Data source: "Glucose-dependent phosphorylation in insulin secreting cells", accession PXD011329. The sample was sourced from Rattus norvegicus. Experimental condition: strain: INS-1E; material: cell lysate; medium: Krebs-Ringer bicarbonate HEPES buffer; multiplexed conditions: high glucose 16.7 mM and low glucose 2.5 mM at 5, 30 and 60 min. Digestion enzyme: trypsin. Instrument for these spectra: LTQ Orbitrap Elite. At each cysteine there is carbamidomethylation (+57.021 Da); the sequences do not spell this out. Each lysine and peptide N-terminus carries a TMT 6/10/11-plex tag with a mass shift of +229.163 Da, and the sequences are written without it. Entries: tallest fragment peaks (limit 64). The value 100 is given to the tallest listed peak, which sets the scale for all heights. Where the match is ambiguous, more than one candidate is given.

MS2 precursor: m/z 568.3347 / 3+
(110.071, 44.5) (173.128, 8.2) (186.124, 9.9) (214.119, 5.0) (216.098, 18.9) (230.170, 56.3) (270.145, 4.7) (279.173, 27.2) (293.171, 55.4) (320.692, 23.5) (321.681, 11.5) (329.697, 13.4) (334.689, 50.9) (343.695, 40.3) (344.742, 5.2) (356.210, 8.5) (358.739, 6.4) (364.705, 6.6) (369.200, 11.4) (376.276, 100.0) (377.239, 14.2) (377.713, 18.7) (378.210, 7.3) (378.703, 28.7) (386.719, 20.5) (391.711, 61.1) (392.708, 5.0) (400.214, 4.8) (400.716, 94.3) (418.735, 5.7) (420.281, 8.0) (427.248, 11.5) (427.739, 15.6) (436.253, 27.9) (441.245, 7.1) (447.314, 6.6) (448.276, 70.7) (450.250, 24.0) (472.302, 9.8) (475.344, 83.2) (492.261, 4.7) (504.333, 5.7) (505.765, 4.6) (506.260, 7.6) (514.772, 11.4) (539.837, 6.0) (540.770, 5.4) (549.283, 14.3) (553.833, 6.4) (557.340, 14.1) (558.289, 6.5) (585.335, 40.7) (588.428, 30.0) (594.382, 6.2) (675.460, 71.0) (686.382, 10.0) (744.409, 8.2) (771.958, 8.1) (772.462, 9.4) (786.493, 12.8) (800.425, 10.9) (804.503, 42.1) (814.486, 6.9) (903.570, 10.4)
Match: FAHTNVESLVK
Probability: 0.99
Other possibilities: nothing close
Modifications: only the fixed ones
Calculated monoisotopic mass: 1701.9820 Da
Error: +0.2 ppm
Explained intensity: 74%
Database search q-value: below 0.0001
Protein match: Protein disulfide-isomerase A3 (Pdia3, P11598)
Taxon: Rattus norvegicus
Neutral mass: 1701.982 Da
Assigned peaks: y1 at 376.276 | y2 at 475.344 | y3 at 588.428 | y4 at 675.460 | y5 at 804.503 | y6 at 903.570 | b1 at 377.239 | b2 at 448.276 | b3 at 585.335 | b3^2+ at 293.171 | b4 at 686.382 | b4^2+ at 343.695 | b5 at 800.425 | b5^2+ at 400.716 | b6^2+ at 450.250 | b7^2+ at 514.772 | b8^2+ at 558.289 | y5-H2O at 786.493 | b4-H2O^2+ at 334.689 | b5-H2O^2+ at 391.711 | b6-H2O^2+ at 441.245 | b7-H2O^2+ at 505.765 | b7-NH3^2+ at 506.260 | b8-H2O^2+ at 549.283 | a2 at 420.281 | a3 at 557.340 | NV-CO internal at 186.124 | NV internal at 214.119 | TN internal at 216.098 | imm. H at 110.071 | intact tag at 230.170